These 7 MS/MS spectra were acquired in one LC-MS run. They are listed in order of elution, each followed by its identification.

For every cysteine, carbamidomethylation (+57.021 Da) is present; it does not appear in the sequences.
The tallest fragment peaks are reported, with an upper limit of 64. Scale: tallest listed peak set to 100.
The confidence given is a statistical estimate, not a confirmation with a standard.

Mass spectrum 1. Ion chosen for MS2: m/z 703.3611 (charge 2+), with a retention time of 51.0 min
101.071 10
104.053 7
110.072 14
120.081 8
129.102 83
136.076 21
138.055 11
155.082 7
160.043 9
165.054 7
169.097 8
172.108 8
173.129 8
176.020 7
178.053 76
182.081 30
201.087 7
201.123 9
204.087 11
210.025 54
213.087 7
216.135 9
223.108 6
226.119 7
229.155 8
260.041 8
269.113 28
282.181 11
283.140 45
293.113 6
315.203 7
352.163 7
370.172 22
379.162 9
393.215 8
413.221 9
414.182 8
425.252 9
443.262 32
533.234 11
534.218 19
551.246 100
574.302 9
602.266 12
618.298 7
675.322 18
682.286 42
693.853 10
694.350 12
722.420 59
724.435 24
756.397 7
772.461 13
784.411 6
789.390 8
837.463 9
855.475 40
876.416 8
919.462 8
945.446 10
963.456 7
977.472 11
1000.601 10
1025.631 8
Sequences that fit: {"VSKQPAIMPGQSY": "very high"}
Peaks accounted for:
101.071 10 Imm-Q
104.053 7 Imm-M
110.072 14 n/a
120.081 8 n/a
129.102 83 n/a
136.076 21 Imm-Y
138.055 11 n/a
155.082 7 n/a
160.043 9 n/a
165.054 7 n/a
169.097 8 b2-H2O
172.108 8 n/a
173.129 8 n/a
176.020 7 n/a
178.053 76 n/a
182.081 30 y1
201.087 7 n/a
201.123 9 n/a
204.087 11 n/a
210.025 54 n/a
213.087 7 n/a
216.135 9 n/a
223.108 6 n/a
226.119 7 n/a
229.155 8 n/a
260.041 8 n/a
269.113 28 y2
282.181 11 int PAI
283.140 45 int PGQ
293.113 6 n/a
315.203 7 b3
352.163 7 n/a
370.172 22 int PGQS
379.162 9 y3-H2O
393.215 8 n/a
413.221 9 int PAIM
414.182 8 int MPGQ
425.252 9 b4-H2O
443.262 32 b4
533.234 11 y5-H2O
534.218 19 y5-NH3
551.246 100 y5
574.302 9 n/a
602.266 12 n/a
618.298 7 n/a
675.322 18 n/a
682.286 42 y6
693.853 10 n/a
694.350 12 prec-H2O^2
722.420 59 n/a
724.435 24 b7
756.397 7 n/a
772.461 13 n/a
784.411 6 n/a
789.390 8 n/a
837.463 9 b8-H2O
855.475 40 b8
876.416 8 n/a
919.462 8 n/a
945.446 10 y9-H2O
963.456 7 y9
977.472 11 n/a
1000.601 10 n/a
1025.631 8 n/a

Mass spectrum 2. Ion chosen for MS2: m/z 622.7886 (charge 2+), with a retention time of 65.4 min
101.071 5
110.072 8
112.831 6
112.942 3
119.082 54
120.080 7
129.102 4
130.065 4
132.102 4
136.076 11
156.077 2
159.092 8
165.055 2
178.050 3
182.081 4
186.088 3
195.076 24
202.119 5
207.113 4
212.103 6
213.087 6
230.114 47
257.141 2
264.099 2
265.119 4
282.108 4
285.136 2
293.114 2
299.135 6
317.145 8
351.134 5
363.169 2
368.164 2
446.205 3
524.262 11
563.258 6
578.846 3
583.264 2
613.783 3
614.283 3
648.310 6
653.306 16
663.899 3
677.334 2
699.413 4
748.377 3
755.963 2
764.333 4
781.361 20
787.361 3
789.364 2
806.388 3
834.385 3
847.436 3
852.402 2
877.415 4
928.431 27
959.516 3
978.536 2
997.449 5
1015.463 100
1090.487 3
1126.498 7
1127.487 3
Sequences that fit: {"TQSFQERWY": "very high"}
Peaks accounted for:
101.071 5 Imm-Q
110.072 8 n/a
112.831 6 n/a
112.942 3 n/a
119.082 54 n/a
120.080 7 Imm-F
129.102 4 n/a
130.065 4 n/a
132.102 4 n/a
136.076 11 Imm-Y
156.077 2 n/a
159.092 8 Imm-W
165.055 2 n/a
178.050 3 n/a
182.081 4 y1
186.088 3 n/a
195.076 24 n/a
202.119 5 a2
207.113 4 n/a
212.103 6 b2-H2O
213.087 6 b2-NH3
230.114 47 b2
257.141 2 n/a
264.099 2 n/a
265.119 4 n/a
282.108 4 n/a
285.136 2 n/a
293.114 2 n/a
299.135 6 b3-H2O
317.145 8 b3
351.134 5 n/a
363.169 2 int QSF
368.164 2 y2
446.205 3 b4-H2O
524.262 11 y3
563.258 6 y8-H2O^2
578.846 3 n/a
583.264 2 n/a
613.783 3 prec-H2O^2
614.283 3 prec-H2O^2 iso1
648.310 6 n/a
653.306 16 y4
663.899 3 n/a
677.334 2 n/a
699.413 4 n/a
748.377 3 n/a
755.963 2 n/a
764.333 4 y5-NH3
781.361 20 y5
787.361 3 n/a
789.364 2 n/a
806.388 3 n/a
834.385 3 n/a
847.436 3 n/a
852.402 2 n/a
877.415 4 b7
928.431 27 y6
959.516 3 n/a
978.536 2 n/a
997.449 5 y7-H2O
1015.463 100 y7
1090.487 3 n/a
1126.498 7 y8-NH3
1127.487 3 n/a

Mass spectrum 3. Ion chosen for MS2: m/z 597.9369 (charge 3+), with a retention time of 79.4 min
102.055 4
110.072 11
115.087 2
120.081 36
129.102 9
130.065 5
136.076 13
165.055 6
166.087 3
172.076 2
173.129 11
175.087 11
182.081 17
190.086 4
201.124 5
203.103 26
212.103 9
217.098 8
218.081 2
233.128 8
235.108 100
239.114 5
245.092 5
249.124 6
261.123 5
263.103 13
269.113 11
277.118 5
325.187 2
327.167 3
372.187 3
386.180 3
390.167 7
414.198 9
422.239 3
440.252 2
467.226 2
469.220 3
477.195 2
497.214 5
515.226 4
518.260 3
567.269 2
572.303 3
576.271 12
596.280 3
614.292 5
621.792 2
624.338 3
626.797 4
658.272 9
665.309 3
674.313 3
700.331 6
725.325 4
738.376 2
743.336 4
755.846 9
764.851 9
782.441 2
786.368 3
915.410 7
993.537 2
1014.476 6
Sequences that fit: {"DFEFTHVEKPYESY picked at isotope +1": "very high"}
Peaks accounted for:
102.055 4 Imm-E
110.072 11 Imm-H
115.087 2 n/a
120.081 36 Imm-F
129.102 9 n/a
130.065 5 n/a
136.076 13 Imm-Y
165.055 6 n/a
166.087 3 n/a
172.076 2 n/a
173.129 11 n/a
175.087 11 n/a
182.081 17 y1
190.086 4 n/a
201.124 5 n/a
203.103 26 n/a
212.103 9 n/a
217.098 8 n/a
218.081 2 n/a
233.128 8 int PY-CO
235.108 100 a2
239.114 5 int TH
245.092 5 b2-H2O
249.124 6 int FT
261.123 5 int PY
263.103 13 b2
269.113 11 y2
277.118 5 int FE
325.187 2 n/a
327.167 3 n/a
372.187 3 n/a
386.180 3 int FTH
390.167 7 int PYE
414.198 9 n/a
422.239 3 n/a
440.252 2 n/a
467.226 2 y11^3
469.220 3 n/a
477.195 2 int PYES
497.214 5 n/a
515.226 4 int EFTH
518.260 3 int EKPY
567.269 2 b9^2
572.303 3 n/a
576.271 12 y9^2
596.280 3 n/a
614.292 5 n/a
621.792 2 n/a
624.338 3 n/a
626.797 4 y10^2
658.272 9 y5
665.309 3 n/a
674.313 3 n/a
700.331 6 y11^2
725.325 4 n/a
738.376 2 n/a
743.336 4 n/a
755.846 9 y12-H2O^2
764.851 9 y12^2
782.441 2 n/a
786.368 3 y6
915.410 7 y7
993.537 2 n/a
1014.476 6 y8

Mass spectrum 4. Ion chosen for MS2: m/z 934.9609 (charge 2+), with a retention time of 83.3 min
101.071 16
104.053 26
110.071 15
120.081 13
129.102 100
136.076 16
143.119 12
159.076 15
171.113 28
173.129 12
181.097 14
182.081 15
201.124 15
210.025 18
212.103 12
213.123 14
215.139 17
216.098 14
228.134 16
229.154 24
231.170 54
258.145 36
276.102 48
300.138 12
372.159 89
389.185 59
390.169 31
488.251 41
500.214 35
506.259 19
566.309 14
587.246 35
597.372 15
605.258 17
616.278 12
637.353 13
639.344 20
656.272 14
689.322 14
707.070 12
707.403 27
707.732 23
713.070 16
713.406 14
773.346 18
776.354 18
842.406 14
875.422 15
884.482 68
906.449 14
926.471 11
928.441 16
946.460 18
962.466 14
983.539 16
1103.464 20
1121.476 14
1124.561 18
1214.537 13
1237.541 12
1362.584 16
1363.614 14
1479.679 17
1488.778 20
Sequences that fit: {"ELM(ox)QSSVDNTKMVSAVL picked at isotope +1": "high"}
Peaks accounted for:
101.071 16 Imm-Q
104.053 26 Imm-M
110.071 15 n/a
120.081 13 n/a
129.102 100 n/a
136.076 16 n/a
143.119 12 n/a
159.076 15 n/a
171.113 28 n/a
173.129 12 n/a
181.097 14 n/a
182.081 15 n/a
201.124 15 n/a
210.025 18 n/a
212.103 12 n/a
213.123 14 n/a
215.139 17 a2
216.098 14 n/a
228.134 16 n/a
229.154 24 n/a
231.170 54 y2
258.145 36 int VSA
276.102 48 n/a
300.138 12 n/a
372.159 89 b3-H2O
389.185 59 int LM(ox)Q
390.169 31 b3
488.251 41 n/a
500.214 35 b4-H2O
506.259 19 n/a
566.309 14 n/a
587.246 35 b5-H2O
597.372 15 n/a
605.258 17 b5
616.278 12 b11-H2O^2
637.353 13 n/a
639.344 20 n/a
656.272 14 n/a
689.322 14 n/a
707.070 12 n/a
707.403 27 n/a
707.732 23 n/a
713.070 16 n/a
713.406 14 n/a
773.346 18 b7-H2O
776.354 18 n/a
842.406 14 n/a
875.422 15 n/a
884.482 68 n/a
906.449 14 n/a
926.471 11 n/a
928.441 16 n/a
946.460 18 n/a
962.466 14 n/a
983.539 16 n/a
1103.464 20 b10-H2O
1121.476 14 b10
1124.561 18 n/a
1214.537 13 n/a
1237.541 12 n/a
1362.584 16 n/a
1363.614 14 n/a
1479.679 17 b13
1488.778 20 n/a

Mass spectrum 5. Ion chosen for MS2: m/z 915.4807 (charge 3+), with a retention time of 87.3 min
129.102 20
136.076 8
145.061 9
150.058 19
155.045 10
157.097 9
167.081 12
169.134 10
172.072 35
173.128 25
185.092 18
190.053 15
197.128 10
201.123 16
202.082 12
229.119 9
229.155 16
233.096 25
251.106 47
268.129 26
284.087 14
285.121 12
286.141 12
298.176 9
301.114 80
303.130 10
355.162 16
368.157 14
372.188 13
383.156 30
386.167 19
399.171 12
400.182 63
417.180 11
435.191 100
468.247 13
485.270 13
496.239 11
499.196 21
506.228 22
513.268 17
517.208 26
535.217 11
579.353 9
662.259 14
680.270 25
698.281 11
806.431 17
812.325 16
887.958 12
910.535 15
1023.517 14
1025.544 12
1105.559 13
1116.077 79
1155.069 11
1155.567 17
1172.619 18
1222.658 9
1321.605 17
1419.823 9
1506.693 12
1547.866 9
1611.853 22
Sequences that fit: {"GNEVIPVTVTVKGQPDVVVKEDEEY picked at isotope +1": "high"}
Peaks accounted for:
129.102 20 n/a
136.076 8 Imm-Y
145.061 9 n/a
150.058 19 n/a
155.045 10 b2-NH3
157.097 9 n/a
167.081 12 n/a
169.134 10 n/a
172.072 35 b2
173.128 25 n/a
185.092 18 n/a
190.053 15 n/a
197.128 10 n/a
201.123 16 n/a
202.082 12 n/a
229.119 9 n/a
229.155 16 n/a
233.096 25 n/a
251.106 47 n/a
268.129 26 n/a
284.087 14 b3-NH3
285.121 12 n/a
286.141 12 n/a
298.176 9 int PVT
301.114 80 b3
303.130 10 n/a
355.162 16 n/a
368.157 14 n/a
372.188 13 a4
383.156 30 b4-NH3
386.167 19 n/a
399.171 12 n/a
400.182 63 b4
417.180 11 n/a
435.191 100 n/a
468.247 13 n/a
485.270 13 a5
496.239 11 b5-NH3
499.196 21 n/a
506.228 22 n/a
513.268 17 b5
517.208 26 n/a
535.217 11 n/a
579.353 9 n/a
662.259 14 n/a
680.270 25 n/a
698.281 11 n/a
806.431 17 n/a
812.325 16 y6
887.958 12 n/a
910.535 15 n/a
1023.517 14 n/a
1025.544 12 n/a
1105.559 13 n/a
1116.077 79 y20^2
1155.069 11 n/a
1155.567 17 n/a
1172.619 18 y21^2
1222.658 9 n/a
1321.605 17 y11
1419.823 9 n/a
1506.693 12 y13
1547.866 9 n/a
1611.853 22 n/a

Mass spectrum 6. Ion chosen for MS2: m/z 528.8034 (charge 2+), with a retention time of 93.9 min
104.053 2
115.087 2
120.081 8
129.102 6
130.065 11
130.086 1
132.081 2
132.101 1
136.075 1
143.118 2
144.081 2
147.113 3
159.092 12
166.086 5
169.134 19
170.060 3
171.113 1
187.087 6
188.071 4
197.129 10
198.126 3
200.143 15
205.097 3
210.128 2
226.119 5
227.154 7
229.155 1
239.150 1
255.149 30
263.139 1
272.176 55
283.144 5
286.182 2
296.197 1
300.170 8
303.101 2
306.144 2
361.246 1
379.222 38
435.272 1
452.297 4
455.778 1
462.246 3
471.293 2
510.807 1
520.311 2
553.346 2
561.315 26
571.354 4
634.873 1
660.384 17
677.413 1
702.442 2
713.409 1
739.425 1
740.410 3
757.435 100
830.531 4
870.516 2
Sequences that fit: {"WLPVVRTW": "very high"}
Peaks accounted for:
104.053 2 n/a
115.087 2 n/a
120.081 8 n/a
129.102 6 n/a
130.065 11 n/a
130.086 1 n/a
132.081 2 n/a
132.101 1 n/a
136.075 1 n/a
143.118 2 n/a
144.081 2 n/a
147.113 3 n/a
159.092 12 Imm-W
166.086 5 n/a
169.134 19 int PV-CO
170.060 3 n/a
171.113 1 n/a
187.087 6 y1-H2O
188.071 4 n/a
197.129 10 int PV
198.126 3 n/a
200.143 15 n/a
205.097 3 y1
210.128 2 n/a
226.119 5 n/a
227.154 7 n/a
229.155 1 n/a
239.150 1 n/a
255.149 30 n/a
263.139 1 n/a
272.176 55 a2
283.144 5 n/a
286.182 2 n/a
296.197 1 int PVV
300.170 8 b2
303.101 2 n/a
306.144 2 y2
361.246 1 n/a
379.222 38 y6^2
435.272 1 n/a
452.297 4 int PVVR
455.778 1 n/a
462.246 3 y3
471.293 2 n/a
510.807 1 n/a
520.311 2 n/a
553.346 2 int PVVRT
561.315 26 y4
571.354 4 n/a
634.873 1 n/a
660.384 17 y5
677.413 1 n/a
702.442 2 n/a
713.409 1 n/a
739.425 1 y6-H2O
740.410 3 y6-NH3
757.435 100 y6
830.531 4 n/a
870.516 2 y7

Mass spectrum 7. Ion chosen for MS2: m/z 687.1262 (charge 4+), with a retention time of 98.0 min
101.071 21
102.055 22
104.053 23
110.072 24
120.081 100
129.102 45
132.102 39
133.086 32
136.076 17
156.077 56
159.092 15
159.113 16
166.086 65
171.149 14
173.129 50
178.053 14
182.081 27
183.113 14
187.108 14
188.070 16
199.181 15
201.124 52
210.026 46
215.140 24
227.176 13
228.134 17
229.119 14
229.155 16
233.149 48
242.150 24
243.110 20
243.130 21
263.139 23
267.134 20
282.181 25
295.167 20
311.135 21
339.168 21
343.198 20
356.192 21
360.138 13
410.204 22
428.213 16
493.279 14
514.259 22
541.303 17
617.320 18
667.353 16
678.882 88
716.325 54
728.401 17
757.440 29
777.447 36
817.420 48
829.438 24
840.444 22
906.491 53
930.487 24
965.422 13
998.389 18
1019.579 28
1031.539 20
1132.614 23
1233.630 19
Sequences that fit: {"ISVVDTLKVVTEEVTTTTTTITEKH": "high"}
Peaks accounted for:
101.071 21 n/a
102.055 22 Imm-E
104.053 23 n/a
110.072 24 Imm-H
120.081 100 n/a
129.102 45 n/a
132.102 39 n/a
133.086 32 n/a
136.076 17 n/a
156.077 56 y1
159.092 15 n/a
159.113 16 n/a
166.086 65 n/a
171.149 14 n/a
173.129 50 a2
178.053 14 n/a
182.081 27 n/a
183.113 14 b2-H2O
187.108 14 n/a
188.070 16 n/a
199.181 15 n/a
201.124 52 b2
210.026 46 n/a
215.140 24 n/a
227.176 13 n/a
228.134 17 n/a
229.119 14 n/a
229.155 16 n/a
233.149 48 n/a
242.150 24 n/a
243.110 20 n/a
243.130 21 n/a
263.139 23 n/a
267.134 20 n/a
282.181 25 b3-H2O
295.167 20 n/a
311.135 21 n/a
339.168 21 n/a
343.198 20 n/a
356.192 21 y6-NH3^2
360.138 13 int TEE
410.204 22 n/a
428.213 16 n/a
493.279 14 n/a
514.259 22 y4
541.303 17 n/a
617.320 18 y11^2
667.353 16 n/a
678.882 88 n/a
716.325 54 n/a
728.401 17 y6
757.440 29 n/a
777.447 36 n/a
817.420 48 n/a
829.438 24 y7
840.444 22 n/a
906.491 53 n/a
930.487 24 y8
965.422 13 n/a
998.389 18 n/a
1019.579 28 n/a
1031.539 20 y9
1132.614 23 n/a
1233.630 19 y11

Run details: The sample was obtained from Homo sapiens. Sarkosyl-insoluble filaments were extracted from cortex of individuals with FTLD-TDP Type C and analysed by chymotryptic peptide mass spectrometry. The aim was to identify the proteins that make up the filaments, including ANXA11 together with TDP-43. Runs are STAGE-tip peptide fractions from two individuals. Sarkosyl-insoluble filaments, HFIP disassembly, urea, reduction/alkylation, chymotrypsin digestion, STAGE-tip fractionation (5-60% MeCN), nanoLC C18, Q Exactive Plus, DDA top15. Experimental condition: material: prefrontal cortex, sarkosyl-insoluble filament extract; clinical group: FTLD-TDP type C; extract: sarkosyl-insoluble, chymotrypsin digest; fraction: 3. Proteins were proteolysed with chymotrypsin. MS instrument: Q Exactive Plus | fragmentation: HCD.